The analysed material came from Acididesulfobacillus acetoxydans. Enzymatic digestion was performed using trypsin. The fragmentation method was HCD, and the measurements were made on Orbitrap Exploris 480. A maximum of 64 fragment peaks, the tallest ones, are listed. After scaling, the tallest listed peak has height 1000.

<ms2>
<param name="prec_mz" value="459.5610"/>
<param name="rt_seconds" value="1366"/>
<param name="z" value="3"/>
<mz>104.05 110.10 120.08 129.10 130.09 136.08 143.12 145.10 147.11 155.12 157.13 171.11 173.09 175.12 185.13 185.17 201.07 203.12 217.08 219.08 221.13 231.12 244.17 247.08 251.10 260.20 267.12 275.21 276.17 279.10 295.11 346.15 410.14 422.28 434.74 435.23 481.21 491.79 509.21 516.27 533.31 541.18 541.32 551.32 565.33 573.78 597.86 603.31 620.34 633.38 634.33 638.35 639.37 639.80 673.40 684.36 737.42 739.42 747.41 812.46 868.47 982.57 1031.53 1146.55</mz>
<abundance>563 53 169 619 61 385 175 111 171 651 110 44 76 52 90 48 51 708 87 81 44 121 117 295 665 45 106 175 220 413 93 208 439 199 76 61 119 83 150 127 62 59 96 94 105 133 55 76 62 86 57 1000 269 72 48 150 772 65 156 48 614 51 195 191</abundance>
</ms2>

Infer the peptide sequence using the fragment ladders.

Precursor neutral mass is 1375.661 Da (m/z 459.5610, charge state 3+).

We read the y series from the C-terminus, starting from water plus a proton (19.018):
y1 147.11: +128.09 = K
y2 275.21: +128.10 = K
y3 422.28: +147.07 = F
y4 551.32: +129.04 = E
y5 638.35: +87.03 = S
y6 737.42: +99.07 = V
y7 868.47: +131.05 = M
y8 1031.53: +163.06 = Y
y9 1146.55: +115.02 = D
From the last y ion to the intact peptide (MH+): 230.12 = a gap (could be M + V, in either order)

b ladder, starting at 1.007 for a proton, read from the N-terminus:
b2 231.12: +230.11 = a gap (could be M + V, in either order)
b3 346.15: +115.03 = D
b4 509.21: +163.06 = Y

That gives [230.11]DYMVSEFKK; these steps do not settle the rest.

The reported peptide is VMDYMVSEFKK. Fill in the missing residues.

230.11: VM, 230.109 by calculation
The whole peptide comes to 1375.652 Da, against 1375.661 measured.

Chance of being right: 99%
Peak assignments:
| m/z | ion |
|---|---|
| 104.05 | immonium M |
| 120.08 | immonium F |
| 129.10 | y1-H2O |
| 130.09 | y1-NH3 |
| 136.08 | immonium Y |
| 147.11 | y1 |
| 203.12 | a2 |
| 217.08 | int. SE |
| 219.08 | int. MD-CO |
| 231.12 | b2 |
| 247.08 | int. MD |
| 251.10 | int. DY-CO |
| 267.12 | int. YM-CO |
| 275.21 | y2 |
| 276.17 | int. FK |
| 279.10 | int. DY |
| 295.11 | int. YM |
| 346.15 | b3 |
| 410.14 | int. MDY |
| 422.28 | y3 |
| 434.74 | y7++ |
| 481.21 | a4 |
| 509.21 | b4 |
| 516.27 | y8++ |
| 533.31 | y4-H2O |
| 541.18 | int. MDYM |
| 551.32 | y4 |
| 573.78 | y9++ |
| 620.34 | y5-H2O |
| 638.35 | y5 |
| 737.42 | y6 |
| 868.47 | y7 |
| 1031.53 | y8 |
| 1146.55 | y9 |